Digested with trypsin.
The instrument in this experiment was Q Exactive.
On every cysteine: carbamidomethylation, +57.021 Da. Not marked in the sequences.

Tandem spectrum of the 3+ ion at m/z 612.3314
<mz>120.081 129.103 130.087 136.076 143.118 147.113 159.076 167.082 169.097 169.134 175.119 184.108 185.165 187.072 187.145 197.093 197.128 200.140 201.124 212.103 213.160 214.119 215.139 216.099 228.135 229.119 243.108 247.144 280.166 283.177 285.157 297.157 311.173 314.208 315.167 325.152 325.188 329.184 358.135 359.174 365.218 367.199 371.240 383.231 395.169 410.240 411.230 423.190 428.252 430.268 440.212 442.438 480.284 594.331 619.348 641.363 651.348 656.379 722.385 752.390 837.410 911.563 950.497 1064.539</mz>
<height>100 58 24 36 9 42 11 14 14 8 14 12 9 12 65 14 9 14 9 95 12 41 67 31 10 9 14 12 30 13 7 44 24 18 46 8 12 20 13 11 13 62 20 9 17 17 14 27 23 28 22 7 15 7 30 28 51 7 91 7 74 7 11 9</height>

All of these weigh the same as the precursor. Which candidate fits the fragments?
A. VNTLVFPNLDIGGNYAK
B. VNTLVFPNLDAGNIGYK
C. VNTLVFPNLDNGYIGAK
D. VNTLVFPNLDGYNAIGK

Candidate B: VNTLVFPNLDAGNIGYK. The b and y ion matches total 8 for A, 12 for B, 8 for C and 8 for D.

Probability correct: 99%
Annotated peaks:
- imm(F), 120.08
- y1-18, 129.10
- y1-17, 130.09
- imm(Y), 136.08
- y1, 147.11
- int DA-28, 159.08
- int PN-28, 184.11
- int LV-28, 185.17
- int DA, 187.07
- int TL-28, 187.15
- b2-17, 197.09
- int TL-18, 197.13
- int NL-28, 200.14
- int LD-28, 201.12
- int PN, 212.10
- int LV, 213.16
- b2, 214.12
- int TL, 215.14
- int NT, 216.10
- int NL, 228.14
- int LD, 229.12
- int AGN, 243.11
- int VF, 247.14
- int GNI, 285.16
- b3-18, 297.16
- int NTL-18, 311.17
- int TLV, 314.21
- b3, 315.17
- int PNL, 325.19
- int NTL, 329.18
- int DAGN, 358.14
- int FPN, 359.17
- y3, 367.20
- b4-18, 410.24
- b4, 428.25
- int PNLD, 440.21
- y4, 480.28
- y5, 594.33
- y6, 651.35
- b6-18, 656.38
- y7, 722.39
- y14-17^2, 752.39
- y8, 837.41
- y9, 950.50
- y10, 1064.54